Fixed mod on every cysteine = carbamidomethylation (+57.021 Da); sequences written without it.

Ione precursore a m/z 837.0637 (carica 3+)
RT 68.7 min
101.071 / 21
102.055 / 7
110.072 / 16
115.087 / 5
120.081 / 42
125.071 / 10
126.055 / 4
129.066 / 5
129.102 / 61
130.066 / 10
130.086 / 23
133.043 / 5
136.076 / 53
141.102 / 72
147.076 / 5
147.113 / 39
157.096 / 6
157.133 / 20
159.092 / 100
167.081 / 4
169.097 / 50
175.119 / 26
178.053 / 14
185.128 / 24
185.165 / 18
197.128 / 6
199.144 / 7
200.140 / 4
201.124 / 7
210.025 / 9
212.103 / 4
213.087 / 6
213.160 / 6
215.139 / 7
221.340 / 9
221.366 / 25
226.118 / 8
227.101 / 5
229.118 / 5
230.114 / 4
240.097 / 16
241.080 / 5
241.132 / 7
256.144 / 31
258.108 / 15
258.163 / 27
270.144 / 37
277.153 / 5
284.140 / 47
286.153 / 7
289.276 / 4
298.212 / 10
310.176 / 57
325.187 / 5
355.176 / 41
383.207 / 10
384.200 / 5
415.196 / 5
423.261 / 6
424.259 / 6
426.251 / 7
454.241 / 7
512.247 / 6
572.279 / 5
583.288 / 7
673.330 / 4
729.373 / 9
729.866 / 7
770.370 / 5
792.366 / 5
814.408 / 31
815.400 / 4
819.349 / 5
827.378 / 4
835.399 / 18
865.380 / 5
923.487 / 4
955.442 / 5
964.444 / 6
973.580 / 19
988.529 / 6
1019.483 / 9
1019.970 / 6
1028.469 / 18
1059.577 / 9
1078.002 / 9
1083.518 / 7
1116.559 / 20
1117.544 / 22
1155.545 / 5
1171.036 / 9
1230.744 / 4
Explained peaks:
y1+ +K	147.113
y2+ +Y	310.176
y3+ +I	423.261
y13++	835.399
y16++ +EQE	1028.469
y17++ +V	1078.002
y18++ +W	1171.036
b2+ +AP	169.097
b3+ +W	355.176
b4+ +V	454.241
b5+ +E	583.288
y1-H2O+	129.102
y1-NH3+	130.086
y2-NH3++	147.076
y15-NH3++	955.442
y16-H2O++	1019.483
y16-NH3++	1019.970
a2+	141.102
a4+	426.251
PWV internal	383.207
WVE internal	415.196
PWVE internal	512.247
Q immonium	101.071
E immonium	102.055
Y immonium	136.076
W immonium	159.092
Peptide call: APWVEQEGPEYWDRNTQIYK
Probability correct: 90%
Chemical formula: C115H161N29O35
Mass error: -0.7 ppm
Bond coverage: 8 of 19
Precursor neutral mass: 2508.169 Da
Residues whose order the peaks leave open: A1-P2, Q6-E7, G8-Q17

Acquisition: The sample analysed here came from Homo sapiens. How were the ions fragmented? By HCD.